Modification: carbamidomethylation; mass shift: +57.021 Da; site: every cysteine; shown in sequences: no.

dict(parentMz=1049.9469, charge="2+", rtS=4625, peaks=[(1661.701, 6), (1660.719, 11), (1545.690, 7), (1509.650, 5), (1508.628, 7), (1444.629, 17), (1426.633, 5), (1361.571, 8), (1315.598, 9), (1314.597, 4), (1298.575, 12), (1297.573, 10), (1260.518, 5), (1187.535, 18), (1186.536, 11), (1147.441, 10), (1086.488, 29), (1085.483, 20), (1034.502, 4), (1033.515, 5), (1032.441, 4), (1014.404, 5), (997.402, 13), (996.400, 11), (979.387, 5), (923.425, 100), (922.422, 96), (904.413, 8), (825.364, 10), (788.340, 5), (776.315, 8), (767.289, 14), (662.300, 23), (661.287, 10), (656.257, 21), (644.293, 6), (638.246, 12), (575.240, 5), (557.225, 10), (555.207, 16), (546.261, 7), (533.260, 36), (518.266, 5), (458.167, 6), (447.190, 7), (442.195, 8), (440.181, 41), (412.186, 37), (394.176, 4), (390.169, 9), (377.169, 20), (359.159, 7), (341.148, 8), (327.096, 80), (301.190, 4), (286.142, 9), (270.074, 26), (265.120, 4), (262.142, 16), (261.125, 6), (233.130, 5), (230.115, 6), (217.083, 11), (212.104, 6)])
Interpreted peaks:
y8 isotope: 923.425
y8: 922.422
b4: 327.096
b5: 440.181
a5: 412.186
y5: 533.260
b3: 270.074
y6: 662.300
b7: 656.257
y9: 1085.483
y3: 377.169
y2: 262.142
b6: 555.207
b8-18: 767.289
b10-18 isotope: 997.402
b7-18: 638.246
y11-17 isotope: 1298.575
b10-18: 996.400
y10: 1186.536
internal DT: 217.083
internal PYEGVD: 661.287
y7: 825.364
y11-17: 1297.573
internal GID: 286.142
internal PYE: 390.169
y8-18: 904.413
internal PYEG: 447.190
y3-18: 359.159
internal PYEGV: 546.261
internal QT-18: 212.104
y6-18: 644.293
internal QT: 230.115
internal YP: 261.125
internal YP-28: 233.130
b10: 1014.404
internal TY: 265.120
y11: 1314.597
Possible peptides:
#1 DN[Ammonia-loss]GGIDTEQTYPYEGVDDK - 0.70

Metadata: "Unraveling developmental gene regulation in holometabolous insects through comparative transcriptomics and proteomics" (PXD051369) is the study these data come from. Origin (species): Bombyx mori. The digest was prepared with trypsin. For these measurements the instrument was Orbitrap Exploris 480 and fragmentation was done by HCD.